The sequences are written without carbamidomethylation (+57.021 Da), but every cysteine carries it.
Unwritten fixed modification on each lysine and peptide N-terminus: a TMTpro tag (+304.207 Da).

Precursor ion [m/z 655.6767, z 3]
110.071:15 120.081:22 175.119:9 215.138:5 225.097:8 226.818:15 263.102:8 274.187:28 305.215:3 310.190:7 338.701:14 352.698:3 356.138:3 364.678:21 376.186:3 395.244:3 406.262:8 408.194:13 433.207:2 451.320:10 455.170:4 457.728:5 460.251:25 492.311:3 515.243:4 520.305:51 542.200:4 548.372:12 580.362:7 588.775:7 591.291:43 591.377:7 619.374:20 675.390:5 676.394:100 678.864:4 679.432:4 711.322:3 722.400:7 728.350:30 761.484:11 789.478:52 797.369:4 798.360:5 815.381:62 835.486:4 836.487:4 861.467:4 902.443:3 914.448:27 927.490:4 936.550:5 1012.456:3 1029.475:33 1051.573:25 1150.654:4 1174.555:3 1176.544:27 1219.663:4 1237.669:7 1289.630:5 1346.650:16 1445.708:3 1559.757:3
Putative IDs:
1. TNVGLFDVSHMGEVR, probability 0.99
Modifications: only the fixed ones
Calculated mass: 1964.0110 Da
Precursor error: -1.4 ppm
Matched intensity: 86%
Backbone bonds with an ion: 13 of 14
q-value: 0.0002
Protein match: Aminomethyltransferase (gcvT, Q6MQ03)
Residues: 41-55
Protein's organism: Bdellovibrio bacteriovorus
Neutral mass: 1964.008 Da
Order not shown by the fragments: G12-E13
Fragment matches:
175.119: y1 +R
274.187: y2 +V
460.251: y4 +GE
591.291: y5 +M
728.350: y6 +H
364.678: y6 2+
815.381: y7 +S
408.194: y7 2+
914.448: y8 +V
457.728: y8 2+
1029.475: y9 +D
515.243: y9 2+
1176.544: y10 +F
588.775: y10 2+
1289.630: y11 +L
1346.650: y12 +G
1445.708: y13 +V
1559.757: y14 +N
406.262: b1 +T
520.305: b2 +N
619.374: b3 +V
676.394: b4 +G
789.478: b5 +L
936.550: b6 +F
1051.573: b7 +D
1237.669: b9 +VS
711.322: y6-NH3
797.369: y7-H2O
798.360: y7-NH3
1012.456: y9-NH3
1219.663: b9-H2O
678.864: b10-H2O 2+
492.311: a2
591.377: a3
761.484: a5
225.097: internal-SH
263.102: internal-FD
356.138: internal-SHM
376.186: internal-LFD
433.207: internal-GLFD
455.170: internal-HMGE
110.071: imm H
120.081: imm F
305.215: intact tag

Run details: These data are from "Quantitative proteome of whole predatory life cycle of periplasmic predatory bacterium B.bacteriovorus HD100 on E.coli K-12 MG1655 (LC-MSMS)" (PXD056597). The sample under study is from Bdellovibrio bacteriovorus HD100. Cleavage enzyme: trypsin. Data were collected on Orbitrap Fusion Lumos.